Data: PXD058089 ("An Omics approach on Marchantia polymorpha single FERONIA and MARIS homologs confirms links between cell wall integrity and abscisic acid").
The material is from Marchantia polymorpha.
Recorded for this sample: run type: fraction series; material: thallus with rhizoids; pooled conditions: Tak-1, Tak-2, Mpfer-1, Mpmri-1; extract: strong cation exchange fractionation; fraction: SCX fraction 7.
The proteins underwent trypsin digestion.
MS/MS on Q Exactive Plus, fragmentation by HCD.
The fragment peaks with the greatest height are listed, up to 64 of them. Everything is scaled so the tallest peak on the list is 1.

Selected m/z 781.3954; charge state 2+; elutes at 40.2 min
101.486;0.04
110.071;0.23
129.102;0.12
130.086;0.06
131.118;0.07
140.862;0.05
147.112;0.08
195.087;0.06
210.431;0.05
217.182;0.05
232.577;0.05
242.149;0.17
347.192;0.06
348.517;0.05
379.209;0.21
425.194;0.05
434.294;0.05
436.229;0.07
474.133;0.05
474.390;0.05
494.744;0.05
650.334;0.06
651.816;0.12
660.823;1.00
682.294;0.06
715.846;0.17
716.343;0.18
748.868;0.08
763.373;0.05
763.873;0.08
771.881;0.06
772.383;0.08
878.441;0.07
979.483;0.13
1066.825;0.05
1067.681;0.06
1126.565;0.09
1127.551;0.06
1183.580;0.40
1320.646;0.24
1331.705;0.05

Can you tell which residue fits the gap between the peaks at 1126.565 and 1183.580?
Taking the difference yields 57.015, in agreement with glycine (G), residue mass 57.021.

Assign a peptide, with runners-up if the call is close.
IQHGFTEVTTTAEK
Est. probability: 0.99

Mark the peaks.
660.823 is y12^2+; 1183.580 is y11; 1320.646 is y12; 110.071 is imm H; 379.209 is b3; 716.343 is y13-NH3^2+; 715.846 is y13-H2O^2+; 242.149 is b2; 979.483 is y9; 651.816 is y12-H2O^2+; 129.102 is y1-H2O; 1126.565 is y10; 147.112 is y1; 772.383 is parent-H2O^2+; 436.229 is b4; 878.441 is y8; 195.087 is HG internal; 130.086 is y1-NH3; 347.192 is y3; 650.334 is y6

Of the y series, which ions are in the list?
y1, y3, y6, y8, y9, y10, y11 and y12.

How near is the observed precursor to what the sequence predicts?
Error in ppm: -1.4 (calculated m/z 781.3965).

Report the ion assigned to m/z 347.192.
That peak, m/z 347.192, is y3: the last 3 residues (AEK), charge 1+.

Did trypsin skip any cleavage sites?
Count: 0.